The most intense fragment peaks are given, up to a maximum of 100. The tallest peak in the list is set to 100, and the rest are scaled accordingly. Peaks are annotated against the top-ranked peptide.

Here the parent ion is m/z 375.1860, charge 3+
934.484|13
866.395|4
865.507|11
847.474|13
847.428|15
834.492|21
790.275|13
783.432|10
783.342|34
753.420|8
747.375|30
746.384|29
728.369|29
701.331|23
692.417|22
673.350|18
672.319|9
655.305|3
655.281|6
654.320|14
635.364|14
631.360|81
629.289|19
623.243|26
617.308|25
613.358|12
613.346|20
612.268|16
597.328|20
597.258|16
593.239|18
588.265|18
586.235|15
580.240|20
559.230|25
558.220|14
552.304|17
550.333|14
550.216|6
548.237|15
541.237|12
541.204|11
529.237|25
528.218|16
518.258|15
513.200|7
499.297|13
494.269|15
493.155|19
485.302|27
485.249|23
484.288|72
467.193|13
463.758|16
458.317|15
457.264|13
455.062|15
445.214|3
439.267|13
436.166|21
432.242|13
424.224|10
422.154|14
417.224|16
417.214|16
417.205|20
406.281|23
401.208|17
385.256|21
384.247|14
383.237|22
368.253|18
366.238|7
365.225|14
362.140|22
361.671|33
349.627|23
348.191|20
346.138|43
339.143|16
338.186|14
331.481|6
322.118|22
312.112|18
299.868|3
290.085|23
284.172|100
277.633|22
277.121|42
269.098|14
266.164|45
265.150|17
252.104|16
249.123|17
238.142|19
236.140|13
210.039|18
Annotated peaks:
y2: 284.172
y3: 383.237
y4: 484.288
y5: 631.360
y6: 746.384
y7: 847.428
y7^2+: 424.224
b2: 277.121
y2-H2O: 266.164
y5-H2O: 613.346
y6-H2O: 728.369
a2: 249.123
FTV internal: 348.191
FTVH internal: 485.249
Best candidate: FETDFTVHK
Estimated probability: 99%
Elemental formula: C52H74N12O16
Cleavages seen: 6 of 8
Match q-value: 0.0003
Cleavage: one end was not made by the enzyme
Order not fixed by the main ion series: F1-E2, H8-K9

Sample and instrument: Species: Homo sapiens. The sample: material: cerebral cortex; clinical group: chronic traumatic encephalopathy; extract: sarkosyl-insoluble fraction. Digestion was done with trypsin. The experiment used timsTOF Pro as its mass spectrometer.